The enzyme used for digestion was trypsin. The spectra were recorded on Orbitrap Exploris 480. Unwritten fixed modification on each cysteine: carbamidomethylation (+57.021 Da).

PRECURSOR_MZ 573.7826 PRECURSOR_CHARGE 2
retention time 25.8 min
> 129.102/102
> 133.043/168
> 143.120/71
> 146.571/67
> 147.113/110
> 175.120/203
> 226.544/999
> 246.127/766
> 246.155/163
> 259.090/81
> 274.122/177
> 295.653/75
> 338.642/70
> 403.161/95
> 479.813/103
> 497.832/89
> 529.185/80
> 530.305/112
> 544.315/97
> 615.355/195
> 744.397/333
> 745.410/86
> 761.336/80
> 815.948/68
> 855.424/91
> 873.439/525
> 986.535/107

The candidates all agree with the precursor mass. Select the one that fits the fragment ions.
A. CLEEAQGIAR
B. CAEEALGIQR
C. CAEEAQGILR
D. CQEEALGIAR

A, which is CLEEAQGIAR. The b and y ions that match come to 9 for A, 2 for B, 2 for C and 3 for D.

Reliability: secure
Annotated peaks: a1 (133.043), y1 (175.120), a2 (246.127), y2 (246.155), internal EE (259.090), b2 (274.122), b3 (403.161), y5 (544.315), y6 (615.355), y7 (744.397), y8-H2O (855.424), y8 (873.439), y9 (986.535)